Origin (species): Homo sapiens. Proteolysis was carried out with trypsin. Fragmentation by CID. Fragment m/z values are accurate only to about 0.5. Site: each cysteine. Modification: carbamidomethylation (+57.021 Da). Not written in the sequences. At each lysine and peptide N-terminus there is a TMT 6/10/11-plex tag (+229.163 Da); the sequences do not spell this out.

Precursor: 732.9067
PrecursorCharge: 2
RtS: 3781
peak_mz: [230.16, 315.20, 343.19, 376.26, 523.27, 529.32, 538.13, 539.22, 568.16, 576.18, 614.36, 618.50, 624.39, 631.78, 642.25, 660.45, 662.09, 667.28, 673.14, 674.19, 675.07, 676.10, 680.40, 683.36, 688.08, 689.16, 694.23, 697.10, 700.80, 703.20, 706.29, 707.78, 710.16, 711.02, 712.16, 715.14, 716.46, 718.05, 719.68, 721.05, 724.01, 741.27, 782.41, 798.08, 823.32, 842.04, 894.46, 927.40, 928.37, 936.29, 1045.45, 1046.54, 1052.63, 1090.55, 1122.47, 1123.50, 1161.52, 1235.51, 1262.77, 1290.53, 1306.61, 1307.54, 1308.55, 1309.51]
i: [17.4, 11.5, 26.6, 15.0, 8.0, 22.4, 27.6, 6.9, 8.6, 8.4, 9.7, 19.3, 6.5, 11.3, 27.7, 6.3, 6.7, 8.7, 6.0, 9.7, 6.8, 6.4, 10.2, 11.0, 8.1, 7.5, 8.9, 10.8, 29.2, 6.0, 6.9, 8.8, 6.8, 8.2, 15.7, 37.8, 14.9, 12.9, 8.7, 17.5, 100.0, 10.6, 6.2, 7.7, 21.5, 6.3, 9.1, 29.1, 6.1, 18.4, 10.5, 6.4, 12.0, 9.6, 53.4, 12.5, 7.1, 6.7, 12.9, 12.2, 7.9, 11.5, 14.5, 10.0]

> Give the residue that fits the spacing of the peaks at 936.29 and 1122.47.
The gap equals 186.18 and corresponds to tryptophan (W), which has a residue mass of 186.08.

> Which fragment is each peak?
538.13 = y4, 667.28 = y5 +E, 823.32 = y7 +VG, 936.29 = y8 +I, 1122.47 = y9 +W, 343.19 = b1 +I, 529.32 = b2 +W, 642.25 = b3 +I, 741.27 = b4 +V, 927.40 = b6 +GE, 1090.55 = b7 +Y, 1161.52 = b8 +A, 1290.53 = b9 +E, 706.29 = y6-H2O, 624.39 = b3-H2O, 315.20 = a1, 614.36 = a3, 724.01 = prec-H2O 2+, 539.22 = y4 isotope, 928.37 = b6 isotope, 1123.50 = y9 isotope

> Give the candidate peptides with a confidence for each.
IWIVGEYAER
Est. probability: 99%
Also possible: n/a